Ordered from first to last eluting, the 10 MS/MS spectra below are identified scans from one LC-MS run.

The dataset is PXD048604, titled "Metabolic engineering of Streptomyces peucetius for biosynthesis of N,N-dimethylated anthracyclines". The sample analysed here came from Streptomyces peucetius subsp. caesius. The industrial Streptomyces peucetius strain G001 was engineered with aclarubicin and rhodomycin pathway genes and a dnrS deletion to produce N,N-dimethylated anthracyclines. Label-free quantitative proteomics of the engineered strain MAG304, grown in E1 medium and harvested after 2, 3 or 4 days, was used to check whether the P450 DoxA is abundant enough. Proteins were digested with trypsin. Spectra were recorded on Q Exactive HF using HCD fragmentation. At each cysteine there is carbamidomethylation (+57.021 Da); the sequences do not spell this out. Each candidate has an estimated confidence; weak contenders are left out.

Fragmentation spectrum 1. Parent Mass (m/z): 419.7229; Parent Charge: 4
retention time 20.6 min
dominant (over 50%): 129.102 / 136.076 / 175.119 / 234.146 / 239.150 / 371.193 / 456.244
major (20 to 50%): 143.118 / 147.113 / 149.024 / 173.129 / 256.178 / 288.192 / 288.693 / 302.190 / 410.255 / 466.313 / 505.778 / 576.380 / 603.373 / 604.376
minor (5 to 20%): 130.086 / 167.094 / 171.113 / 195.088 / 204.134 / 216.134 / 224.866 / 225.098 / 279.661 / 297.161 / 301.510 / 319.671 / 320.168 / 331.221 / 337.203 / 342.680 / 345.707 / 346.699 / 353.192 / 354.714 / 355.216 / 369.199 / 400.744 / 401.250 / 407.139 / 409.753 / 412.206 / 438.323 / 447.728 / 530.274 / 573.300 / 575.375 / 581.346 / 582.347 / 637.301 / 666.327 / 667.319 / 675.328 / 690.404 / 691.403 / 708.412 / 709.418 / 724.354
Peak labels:
ion	m/z
y1	175.12
y2	331.22
y5(2+)	342.68
y6(2+)	371.19
y8(2+)	456.24
y9(2+)	505.78
b5	666.33
y6-NH3	724.35
y8-NH3(2+)	447.73
immonium Y	136.08
Likeliest peptide: LKCTYVAVGHSERR (probable)
PTMs: only the fixed ones | Monoisotopic mass: 1674.8624 Da | Backbone bonds with an ion: 6 of 13 | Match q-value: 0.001 | Species: Streptomyces peucetius

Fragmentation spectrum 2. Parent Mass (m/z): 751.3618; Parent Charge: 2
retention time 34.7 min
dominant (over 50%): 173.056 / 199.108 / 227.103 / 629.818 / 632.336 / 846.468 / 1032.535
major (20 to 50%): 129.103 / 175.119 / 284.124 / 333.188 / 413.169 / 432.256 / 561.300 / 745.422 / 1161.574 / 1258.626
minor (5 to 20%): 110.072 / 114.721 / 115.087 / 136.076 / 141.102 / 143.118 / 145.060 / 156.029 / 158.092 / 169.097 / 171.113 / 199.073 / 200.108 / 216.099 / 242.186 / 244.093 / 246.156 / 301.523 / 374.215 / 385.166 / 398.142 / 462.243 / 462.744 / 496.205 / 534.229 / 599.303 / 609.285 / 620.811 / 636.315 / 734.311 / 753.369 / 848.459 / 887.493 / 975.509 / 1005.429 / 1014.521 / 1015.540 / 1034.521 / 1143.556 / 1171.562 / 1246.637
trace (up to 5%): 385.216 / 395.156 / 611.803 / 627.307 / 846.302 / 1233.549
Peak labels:
ion	m/z
y1	175.12
y2	246.16
y3	333.19
y4	432.26
y5	561.30
y6	632.34
y7	745.42
y8	846.47
y9	975.51
y10	1032.54
y11	1161.57
y12	1258.63
y12(2+)	629.82
b2	173.06
b3	244.09
y1-NH3	158.09
y10-H2O	1014.52
y11-H2O	1143.56
y12-H2O(2+)	620.81
a2	145.06
a3	216.10
internal-AP-CO	141.10
internal-AP	169.10
internal-PE-CO	199.11
internal-PE	227.10
internal-PEG	284.12
internal-PEGE	413.17
Likeliest peptide: DGAPEGETLAEVSAR (secure)
PTMs: none | Monoisotopic mass: 1500.7056 Da | Backbone bonds with an ion: 13 of 14 | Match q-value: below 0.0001

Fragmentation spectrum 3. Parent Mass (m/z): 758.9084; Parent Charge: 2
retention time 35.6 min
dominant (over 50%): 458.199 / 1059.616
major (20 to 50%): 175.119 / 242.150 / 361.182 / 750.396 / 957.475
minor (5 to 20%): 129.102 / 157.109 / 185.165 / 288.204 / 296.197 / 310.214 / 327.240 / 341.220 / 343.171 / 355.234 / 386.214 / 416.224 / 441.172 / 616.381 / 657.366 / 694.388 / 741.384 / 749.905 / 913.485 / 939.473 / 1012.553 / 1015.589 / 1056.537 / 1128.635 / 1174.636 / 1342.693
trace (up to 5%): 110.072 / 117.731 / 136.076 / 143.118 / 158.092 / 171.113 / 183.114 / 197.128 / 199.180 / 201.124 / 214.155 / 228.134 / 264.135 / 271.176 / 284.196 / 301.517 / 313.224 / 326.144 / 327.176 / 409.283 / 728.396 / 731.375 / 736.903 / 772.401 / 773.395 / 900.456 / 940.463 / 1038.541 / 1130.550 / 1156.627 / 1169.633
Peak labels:
ion	m/z
y1	175.12
y2	288.20
y10	1059.62
y11	1174.64
b3	343.17
b4	458.20
b11	1130.55
b13	1342.69
y1-H2O	157.11
y1-NH3	158.09
y2-NH3	271.18
y11-H2O	1156.63
b3-NH3	326.14
b4-NH3	441.17
parent-H2O(2+)	749.91
parent-NH3(2+)	750.40
internal-IS-H2O	183.11
internal-IS	201.12
Likeliest peptide: RGEDTISVTGNVLR (probable)
PTMs: none | Monoisotopic mass: 1515.8005 Da | Backbone bonds with an ion: 5 of 13 | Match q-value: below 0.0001 | Species: Streptomyces peucetius

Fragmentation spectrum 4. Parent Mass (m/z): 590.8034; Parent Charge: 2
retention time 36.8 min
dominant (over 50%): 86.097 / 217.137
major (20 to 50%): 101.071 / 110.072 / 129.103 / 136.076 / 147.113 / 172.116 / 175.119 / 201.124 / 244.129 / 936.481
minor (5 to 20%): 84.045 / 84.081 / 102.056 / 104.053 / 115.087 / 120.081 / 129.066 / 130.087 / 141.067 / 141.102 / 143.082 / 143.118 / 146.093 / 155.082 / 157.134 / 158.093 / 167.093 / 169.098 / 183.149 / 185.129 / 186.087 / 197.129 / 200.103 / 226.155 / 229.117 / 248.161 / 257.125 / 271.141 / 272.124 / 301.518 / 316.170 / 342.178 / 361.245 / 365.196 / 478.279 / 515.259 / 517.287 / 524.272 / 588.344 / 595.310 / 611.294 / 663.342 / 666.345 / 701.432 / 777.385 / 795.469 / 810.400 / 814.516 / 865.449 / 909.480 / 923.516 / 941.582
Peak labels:
ion	m/z
y1	147.11
y2	248.16
y4	524.27
y5	595.31
y6	666.35
y8	865.45
y9	936.48
b3	316.17
y1-H2O	129.10
y1-NH3	130.09
y7-NH3	777.39
a2	217.14
internal-AAQ	271.14
internal-AAQA	342.18
immonium E-H2O	84.05
immonium K-NH3	84.08
immonium L/I	86.10
immonium Q	101.07
immonium E	102.06
immonium M	104.05
immonium F	120.08
Likeliest peptide: MIAAQAAFETK (probable)
PTMs: none | Monoisotopic mass: 1179.5958 Da | Backbone bonds with an ion: 7 of 10 | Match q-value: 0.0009

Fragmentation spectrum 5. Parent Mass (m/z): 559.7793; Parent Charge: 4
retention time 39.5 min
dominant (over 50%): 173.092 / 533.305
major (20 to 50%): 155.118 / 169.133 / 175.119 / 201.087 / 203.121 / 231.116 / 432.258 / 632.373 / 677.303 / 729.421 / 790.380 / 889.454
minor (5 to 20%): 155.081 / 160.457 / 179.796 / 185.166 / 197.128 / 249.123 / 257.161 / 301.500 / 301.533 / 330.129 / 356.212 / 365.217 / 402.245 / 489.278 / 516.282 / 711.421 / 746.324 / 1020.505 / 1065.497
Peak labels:
ion	m/z
y1	175.12
y4	432.26
y5	533.31
y6	632.37
y7	729.42
y7(2+)	365.22
b2	201.09
b3	330.13
y2-NH3	257.16
y5-NH3	516.28
y7-H2O	711.42
y7-H2O(2+)	356.21
a2	173.09
internal-PV-CO	169.13
internal-PV	197.13
internal-TF	249.12
Likeliest peptide: AEEYGSHDKTFEIPVTGTVR (probable)
PTMs: none | Monoisotopic mass: 2235.0808 Da | Backbone bonds with an ion: 7 of 19 | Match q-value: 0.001 | Species: Streptomyces peucetius

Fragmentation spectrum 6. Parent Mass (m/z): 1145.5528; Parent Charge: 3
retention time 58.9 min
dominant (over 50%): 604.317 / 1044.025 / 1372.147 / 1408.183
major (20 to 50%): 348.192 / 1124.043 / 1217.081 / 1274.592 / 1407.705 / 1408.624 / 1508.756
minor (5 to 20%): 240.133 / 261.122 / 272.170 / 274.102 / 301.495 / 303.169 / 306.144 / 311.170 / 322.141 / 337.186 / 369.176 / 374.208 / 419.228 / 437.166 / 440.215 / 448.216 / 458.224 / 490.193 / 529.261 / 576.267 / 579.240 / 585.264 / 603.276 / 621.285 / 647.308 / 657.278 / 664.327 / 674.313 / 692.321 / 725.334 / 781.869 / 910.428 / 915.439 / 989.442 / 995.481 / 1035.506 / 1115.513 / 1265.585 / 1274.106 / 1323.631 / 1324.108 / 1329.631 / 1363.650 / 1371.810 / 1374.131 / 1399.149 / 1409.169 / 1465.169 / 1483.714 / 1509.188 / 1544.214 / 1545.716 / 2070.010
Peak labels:
ion	m/z
y5	604.32
y13(2+)	725.33
y14(2+)	781.87
y17(2+)	910.43
y19(2+)	995.48
y20(2+)	1044.03
y21(2+)	1124.04
y22(2+)	1217.08
y23(2+)	1274.11
y24(2+)	1323.63
y25(2+)	1372.15
y26(2+)	1407.71
y27(2+)	1465.17
y29(2+)	1544.21
b3	348.19
b4	419.23
b6	621.29
b7	692.32
y14-NH3	1545.72
y20-NH3	2070.01
y20-NH3(2+)	1035.51
y21-NH3(2+)	1115.51
y23-NH3(2+)	1265.59
y25-NH3(2+)	1363.65
y26-NH3(2+)	1399.15
b6-H2O	603.28
b7-H2O	674.31
a7	664.33
internal-ASD	274.10
internal-AYA	306.14
internal-PVN	311.17
internal-YAS	322.14
internal-YASD	437.17
internal-PVNWC	657.28
Likeliest peptide: LAYASDAPVNWCPGLGTVLANEEVTSDGRSER (probable)
PTMs: only the fixed ones | Monoisotopic mass: 3433.6208 Da | Backbone bonds with an ion: 15 of 31 | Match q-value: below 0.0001 | Species: Streptomyces peucetius

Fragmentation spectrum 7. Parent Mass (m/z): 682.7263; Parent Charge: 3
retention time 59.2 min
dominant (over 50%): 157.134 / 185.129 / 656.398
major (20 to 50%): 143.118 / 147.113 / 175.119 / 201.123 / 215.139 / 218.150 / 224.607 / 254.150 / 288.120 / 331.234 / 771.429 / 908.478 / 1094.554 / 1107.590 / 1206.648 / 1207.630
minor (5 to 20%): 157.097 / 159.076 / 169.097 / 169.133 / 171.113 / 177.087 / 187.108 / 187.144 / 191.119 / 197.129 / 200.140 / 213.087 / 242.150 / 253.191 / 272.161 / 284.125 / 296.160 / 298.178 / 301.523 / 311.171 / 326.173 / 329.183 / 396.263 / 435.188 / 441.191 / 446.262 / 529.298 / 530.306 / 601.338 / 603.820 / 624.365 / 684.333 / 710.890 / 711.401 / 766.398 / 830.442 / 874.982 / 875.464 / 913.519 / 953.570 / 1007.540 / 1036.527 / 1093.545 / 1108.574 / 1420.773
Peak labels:
ion	m/z
y1	147.11
y2	218.15
y3	331.23
y4	446.26
y6	656.40
y7	771.43
y8	908.48
y10	1107.59
y11	1206.65
y13	1420.77
y13(2+)	710.89
y17(2+)	874.98
b2	185.13
y2-H2O	200.14
y2-NH3	201.12
a2	157.13
internal-LG-CO	143.12
internal-GT	159.08
internal-LG	171.11
internal-IT-CO	187.14
internal-IT-H2O	197.13
internal-DP	213.09
internal-IT	215.14
internal-ALG	242.15
internal-LGT-H2O	254.15
internal-LGT	272.16
internal-DPI	326.17
internal-LGTG	329.18
Likeliest peptide: LALGTGITLVAQHDPIDLAK (secure)
PTMs: none | Monoisotopic mass: 2045.1521 Da | Backbone bonds with an ion: 12 of 19 | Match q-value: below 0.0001

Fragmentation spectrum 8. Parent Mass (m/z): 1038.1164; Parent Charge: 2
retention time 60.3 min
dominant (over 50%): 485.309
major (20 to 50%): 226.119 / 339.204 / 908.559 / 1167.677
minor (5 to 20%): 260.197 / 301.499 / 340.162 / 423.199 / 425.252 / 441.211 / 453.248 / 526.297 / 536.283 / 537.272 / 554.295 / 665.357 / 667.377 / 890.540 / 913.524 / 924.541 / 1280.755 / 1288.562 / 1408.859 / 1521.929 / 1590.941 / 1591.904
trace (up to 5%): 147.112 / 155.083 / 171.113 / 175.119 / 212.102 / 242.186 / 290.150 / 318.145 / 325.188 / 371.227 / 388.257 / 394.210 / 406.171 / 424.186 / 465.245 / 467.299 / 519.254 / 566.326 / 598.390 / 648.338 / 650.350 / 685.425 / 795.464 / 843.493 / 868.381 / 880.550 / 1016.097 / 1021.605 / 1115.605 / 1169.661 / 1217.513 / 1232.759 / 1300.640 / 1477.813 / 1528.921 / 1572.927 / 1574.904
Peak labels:
ion	m/z
y1	147.11
y2	260.20
y3	388.26
y4	485.31
y5	598.39
y6	685.43
y8	843.49
y11	1167.68
y12	1280.76
y13	1408.86
y14	1521.93
b5	441.21
b6	554.30
b7	667.38
b8	795.46
b9	908.56
b15	1477.81
b16	1590.94
y2-H2O	242.19
y3-NH3	371.23
y4-H2O	467.30
b5-H2O	423.20
b5-NH3	424.19
b6-H2O	536.28
b6-NH3	537.27
b7-NH3	650.35
b9-H2O	890.54
b16-H2O	1572.93
a2	171.11
a6	526.30
internal-PG	155.08
internal-PN	212.10
internal-PQ	226.12
internal-LPN	325.19
internal-IPQ	339.20
internal-PGAN	340.16
internal-PGANI	453.25
internal-PGANII	566.33
Likeliest peptide: TPGANIIKLPNISASIPQLK (secure)
PTMs: none | Monoisotopic mass: 2074.2150 Da | Backbone bonds with an ion: 12 of 19 | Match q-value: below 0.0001

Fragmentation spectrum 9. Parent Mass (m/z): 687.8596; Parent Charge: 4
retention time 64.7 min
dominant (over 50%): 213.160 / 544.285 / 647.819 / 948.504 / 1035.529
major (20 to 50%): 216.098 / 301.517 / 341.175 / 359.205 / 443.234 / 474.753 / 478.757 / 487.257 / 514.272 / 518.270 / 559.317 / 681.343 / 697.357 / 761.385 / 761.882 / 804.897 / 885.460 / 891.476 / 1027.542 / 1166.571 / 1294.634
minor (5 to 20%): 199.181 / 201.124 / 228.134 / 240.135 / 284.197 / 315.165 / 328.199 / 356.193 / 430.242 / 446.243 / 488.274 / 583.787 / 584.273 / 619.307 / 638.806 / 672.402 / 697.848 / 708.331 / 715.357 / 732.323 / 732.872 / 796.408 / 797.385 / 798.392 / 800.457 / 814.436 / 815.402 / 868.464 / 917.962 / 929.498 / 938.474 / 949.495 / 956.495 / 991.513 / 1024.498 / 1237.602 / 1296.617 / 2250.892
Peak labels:
ion	m/z
y3	359.21
y4	430.24
y5	487.26
y6	544.29
y7	681.34
y7(2+)	341.18
y9	891.48
y9(2+)	446.24
y10	948.50
y10(2+)	474.75
y11	1035.53
y11(2+)	518.27
y12	1166.57
y12(2+)	583.79
y13	1237.60
y13(2+)	619.31
y14	1294.63
y14(2+)	647.82
y15(2+)	697.36
y16(2+)	732.87
y17(2+)	761.39
y18(2+)	804.90
b2	213.16
b3	284.20
b8	715.36
b9	814.44
b10	885.46
b11	956.50
b12	1027.54
y14-H2O(2+)	638.81
b9-H2O	796.41
internal-LS	201.12
internal-SGA	216.10
internal-GAV	228.13
internal-SGAV	315.17
y17(2+) isotope	761.88
Likeliest peptide: VIASTGADVAAALSGAVGAMSGPLHGGAPSR (secure)
PTMs: none | Monoisotopic mass: 2747.4025 Da | Backbone bonds with an ion: 22 of 30 | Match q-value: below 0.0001 | Species: Streptomyces peucetius

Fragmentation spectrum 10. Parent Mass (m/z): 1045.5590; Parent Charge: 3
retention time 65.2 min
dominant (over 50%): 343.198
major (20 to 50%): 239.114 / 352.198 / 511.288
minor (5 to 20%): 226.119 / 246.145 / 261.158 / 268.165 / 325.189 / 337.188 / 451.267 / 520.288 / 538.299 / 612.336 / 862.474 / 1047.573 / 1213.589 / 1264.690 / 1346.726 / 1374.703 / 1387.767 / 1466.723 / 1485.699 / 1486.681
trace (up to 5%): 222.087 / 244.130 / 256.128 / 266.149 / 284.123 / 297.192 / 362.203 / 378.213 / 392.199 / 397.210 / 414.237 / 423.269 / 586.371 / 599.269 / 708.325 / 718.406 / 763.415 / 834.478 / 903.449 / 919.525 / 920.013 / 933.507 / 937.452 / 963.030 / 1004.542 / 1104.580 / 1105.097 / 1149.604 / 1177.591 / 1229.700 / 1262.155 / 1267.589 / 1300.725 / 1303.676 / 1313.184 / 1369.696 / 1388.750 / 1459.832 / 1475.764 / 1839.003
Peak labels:
ion	m/z
y3	246.15
y4	343.20
y5	414.24
y6	511.29
y7	612.34
b2	239.11
b3	352.20
b4	451.27
b5	538.30
b7	763.42
b8	862.47
b9	933.51
b10	1004.54
b14	1346.73
b15	1459.83
b19(2+)	919.53
b20(2+)	963.03
b23(2+)	1104.58
b26(2+)	1262.16
y4-H2O	325.19
b5-H2O	520.29
b27-H2O(2+)	1303.68
a4	423.27
a8	834.48
internal-PQ	226.12
internal-AAT	244.13
internal-ASP	256.13
internal-PAP	266.15
internal-PAD	284.12
internal-PAPA	337.19
internal-PADL	397.21
internal-PADLSD	599.27
Likeliest peptide: THLVSPQVAAATAVLGHLASPADLSDTPAPAGV (secure)
PTMs: none | Monoisotopic mass: 3133.6408 Da | Backbone bonds with an ion: 18 of 32 | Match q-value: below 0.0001
Probable co-eluting peptide: LFMAYPGVFYSDDGQILR, charge 2, m/z 1046.52; its peaks: b2 261.16, b3 392.20, y5 586.37, y8 903.45, y10 1213.59, y13 1466.72